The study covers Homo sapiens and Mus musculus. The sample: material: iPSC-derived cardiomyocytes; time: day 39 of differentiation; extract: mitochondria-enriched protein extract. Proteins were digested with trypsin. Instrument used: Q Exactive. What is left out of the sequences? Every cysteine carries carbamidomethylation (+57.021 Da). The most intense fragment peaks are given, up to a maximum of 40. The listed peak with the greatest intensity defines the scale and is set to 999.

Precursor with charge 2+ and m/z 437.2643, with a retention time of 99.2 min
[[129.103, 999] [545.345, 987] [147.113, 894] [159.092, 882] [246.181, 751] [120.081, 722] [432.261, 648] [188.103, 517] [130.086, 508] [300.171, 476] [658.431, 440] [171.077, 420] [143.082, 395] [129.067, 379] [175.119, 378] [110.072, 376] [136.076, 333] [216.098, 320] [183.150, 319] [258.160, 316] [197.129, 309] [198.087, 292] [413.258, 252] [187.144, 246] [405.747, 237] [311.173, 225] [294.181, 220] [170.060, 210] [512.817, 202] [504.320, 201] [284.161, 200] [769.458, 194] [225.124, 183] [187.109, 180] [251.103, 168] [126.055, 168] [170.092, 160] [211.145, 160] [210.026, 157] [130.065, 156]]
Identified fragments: 147.113 y1+ | 246.181 y2+ | 432.261 y3+ | 545.345 y4+ | 658.431 y5+ | 216.098 b2+ | 129.103 y1-H2O+ | 130.086 y1-NH3+ | 198.087 b2-H2O+ | 311.173 b3-H2O+ | 188.103 a2+ | 300.171 internal LW | 413.258 internal ILW | 159.092 immonium W
Best candidate: NTILWVK
Confidence in the match: 99%
Molecular formula: C42H68N10O10 | Explained intensity: 54% | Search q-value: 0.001 | Stretches of unproven order: N1-T2